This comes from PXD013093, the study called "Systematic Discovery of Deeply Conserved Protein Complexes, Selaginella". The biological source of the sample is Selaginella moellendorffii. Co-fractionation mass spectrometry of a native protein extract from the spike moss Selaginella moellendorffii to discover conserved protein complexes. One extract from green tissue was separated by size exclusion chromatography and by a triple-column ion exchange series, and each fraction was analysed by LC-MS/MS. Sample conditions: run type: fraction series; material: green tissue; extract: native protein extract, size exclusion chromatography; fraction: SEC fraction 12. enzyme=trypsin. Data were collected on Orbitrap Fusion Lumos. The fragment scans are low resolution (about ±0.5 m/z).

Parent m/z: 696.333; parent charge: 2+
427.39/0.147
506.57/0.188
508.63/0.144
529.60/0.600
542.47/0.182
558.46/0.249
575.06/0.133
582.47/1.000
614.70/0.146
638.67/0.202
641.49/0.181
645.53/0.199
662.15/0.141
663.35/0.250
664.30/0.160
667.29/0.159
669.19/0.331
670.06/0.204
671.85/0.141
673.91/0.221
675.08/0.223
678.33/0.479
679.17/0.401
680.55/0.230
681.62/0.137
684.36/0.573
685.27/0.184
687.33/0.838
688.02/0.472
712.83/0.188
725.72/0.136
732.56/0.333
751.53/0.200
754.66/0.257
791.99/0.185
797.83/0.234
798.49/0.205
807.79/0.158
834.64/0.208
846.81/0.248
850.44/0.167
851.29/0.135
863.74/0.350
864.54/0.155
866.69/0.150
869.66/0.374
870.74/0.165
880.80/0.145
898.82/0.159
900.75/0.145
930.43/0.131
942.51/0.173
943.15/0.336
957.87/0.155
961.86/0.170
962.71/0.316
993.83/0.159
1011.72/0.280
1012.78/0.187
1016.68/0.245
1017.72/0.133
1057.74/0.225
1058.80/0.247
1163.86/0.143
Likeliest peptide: DIFFDLVDHDR 99%
Chemical formula: C63H90N16O20
Calculated mass: 1390.6517 Da
Bonds covered: 7 of 10
Neutral mass: 1390.651 Da
Interpreted peaks:
- 427.39: y3
- 542.47: y4
- 582.47: y9 2+
- 641.49: y5
- 687.33: parent-H2O 2+
- 751.53: b6
- 754.66: y6
- 850.44: b7
- 869.66: y7
- 870.74: y7 M+1
- 1016.68: y8
- 1017.72: y8 M+1
- 1163.86: y9